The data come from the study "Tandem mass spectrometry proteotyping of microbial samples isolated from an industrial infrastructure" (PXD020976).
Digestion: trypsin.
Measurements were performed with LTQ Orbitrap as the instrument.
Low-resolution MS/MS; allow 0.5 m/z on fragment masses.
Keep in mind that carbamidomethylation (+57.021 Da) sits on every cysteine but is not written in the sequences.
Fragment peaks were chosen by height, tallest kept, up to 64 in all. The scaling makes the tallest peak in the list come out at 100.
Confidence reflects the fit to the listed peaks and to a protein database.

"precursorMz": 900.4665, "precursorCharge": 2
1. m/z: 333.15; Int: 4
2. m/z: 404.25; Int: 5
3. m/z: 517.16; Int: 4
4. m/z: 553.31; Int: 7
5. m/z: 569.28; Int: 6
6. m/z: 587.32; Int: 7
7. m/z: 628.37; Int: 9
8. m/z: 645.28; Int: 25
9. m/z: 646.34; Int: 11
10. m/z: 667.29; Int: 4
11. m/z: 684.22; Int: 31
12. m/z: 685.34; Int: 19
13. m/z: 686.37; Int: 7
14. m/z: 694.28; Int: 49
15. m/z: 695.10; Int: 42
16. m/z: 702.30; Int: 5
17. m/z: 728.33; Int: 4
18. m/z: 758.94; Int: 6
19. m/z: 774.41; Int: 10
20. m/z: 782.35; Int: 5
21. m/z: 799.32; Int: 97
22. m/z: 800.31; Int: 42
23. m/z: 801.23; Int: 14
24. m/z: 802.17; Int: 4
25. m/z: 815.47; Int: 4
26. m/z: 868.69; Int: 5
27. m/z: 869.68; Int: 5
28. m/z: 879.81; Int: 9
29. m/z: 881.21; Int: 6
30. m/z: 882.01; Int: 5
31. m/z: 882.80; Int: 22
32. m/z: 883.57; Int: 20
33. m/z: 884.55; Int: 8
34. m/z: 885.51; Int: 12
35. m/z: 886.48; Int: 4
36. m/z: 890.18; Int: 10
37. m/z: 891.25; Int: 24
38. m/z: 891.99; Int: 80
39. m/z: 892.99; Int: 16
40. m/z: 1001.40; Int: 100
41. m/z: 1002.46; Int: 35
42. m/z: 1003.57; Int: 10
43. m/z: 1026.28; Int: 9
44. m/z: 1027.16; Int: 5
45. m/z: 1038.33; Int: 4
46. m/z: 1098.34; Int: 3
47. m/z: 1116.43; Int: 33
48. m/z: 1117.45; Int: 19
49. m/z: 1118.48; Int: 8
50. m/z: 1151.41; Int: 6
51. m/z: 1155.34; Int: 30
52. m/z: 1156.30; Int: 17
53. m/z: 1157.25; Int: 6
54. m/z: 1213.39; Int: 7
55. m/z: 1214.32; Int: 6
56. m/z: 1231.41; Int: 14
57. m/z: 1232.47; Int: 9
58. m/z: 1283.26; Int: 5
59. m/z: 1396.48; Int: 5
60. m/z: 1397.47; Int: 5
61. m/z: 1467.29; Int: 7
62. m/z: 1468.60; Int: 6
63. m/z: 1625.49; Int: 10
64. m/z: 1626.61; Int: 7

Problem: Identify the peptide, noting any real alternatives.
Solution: GLLERDDVQEQLASAR (near certain)

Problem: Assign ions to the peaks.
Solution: y9 at 1001.40, b7 at 799.32, y12^2 at 694.28, b7 iso1 at 800.31, y9 iso1 at 1002.46, y10 at 1116.43, b6 at 684.22, b10 at 1155.34, y6 at 645.28, precursor-H2O^2 at 891.25, y10 iso1 at 1117.45, b10 iso1 at 1156.30, y11 at 1231.41, y6 iso1 at 646.34, y7 at 774.41, y11 iso1 at 1232.47, b9 at 1026.28, y11-H2O at 1213.39, y11-H2O iso1 at 1214.32, b5 at 569.28, y13^2 at 758.94, b7-NH3 at 782.35, b12 iso1 at 1397.47, y4 at 404.25, b12 at 1396.48, b9 iso1 at 1027.16, y14^2 at 815.47, y3 at 333.15, b6-NH3 at 667.29, y5 at 517.16, y10-H2O at 1098.34

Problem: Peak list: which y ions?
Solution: y3, y4, y5, y6, y7, y9, y10, y11, y12, y13 and y14.